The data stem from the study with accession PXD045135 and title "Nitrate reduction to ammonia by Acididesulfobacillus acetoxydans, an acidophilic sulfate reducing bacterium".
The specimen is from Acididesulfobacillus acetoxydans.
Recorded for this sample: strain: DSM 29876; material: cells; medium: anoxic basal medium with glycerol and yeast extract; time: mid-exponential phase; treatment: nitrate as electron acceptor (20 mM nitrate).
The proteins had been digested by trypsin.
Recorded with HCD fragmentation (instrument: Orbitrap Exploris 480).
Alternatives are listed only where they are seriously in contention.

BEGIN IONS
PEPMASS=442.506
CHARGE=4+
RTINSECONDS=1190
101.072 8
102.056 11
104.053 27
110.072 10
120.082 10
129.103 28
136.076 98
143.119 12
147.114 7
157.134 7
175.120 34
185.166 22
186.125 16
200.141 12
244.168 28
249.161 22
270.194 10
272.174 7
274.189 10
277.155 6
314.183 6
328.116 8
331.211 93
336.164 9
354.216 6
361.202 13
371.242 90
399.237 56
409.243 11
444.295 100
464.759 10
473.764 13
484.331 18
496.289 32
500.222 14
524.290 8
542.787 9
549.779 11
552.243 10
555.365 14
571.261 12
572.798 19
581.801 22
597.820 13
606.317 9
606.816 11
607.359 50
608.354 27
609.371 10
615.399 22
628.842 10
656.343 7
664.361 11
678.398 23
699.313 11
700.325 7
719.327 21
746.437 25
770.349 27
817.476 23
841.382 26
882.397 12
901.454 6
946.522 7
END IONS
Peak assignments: 371.242 -> y3, 175.120 -> y1, 484.331 -> y4, 186.125 -> y3^2, 555.365 -> y5, 609.371 -> y6-NH3, 272.174 -> y2, 354.216 -> y3-NH3
Top candidate: SGAVDVVVIDSVAALVPR
Confidence in the match: high, 90%
Modified residues: none
Calculated monoisotopic mass: 1765.9938 Da
Share of listed intensity explained: 15%
Backbone bonds with an ion: 5 of 17
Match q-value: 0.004
Taxon: Acididesulfobacillus acetoxydans
Order not fixed by the main ion series: S1-A13
Looks chimeric with: RIEPLDTEAMAQIRK, 4+, precursor 443.50. Ions: 147.114 -> y1, 270.194 -> b2, 399.237 -> b3, 496.289 -> b4, 615.399 -> y5, 746.437 -> y6, 817.476 -> y7, 946.522 -> y8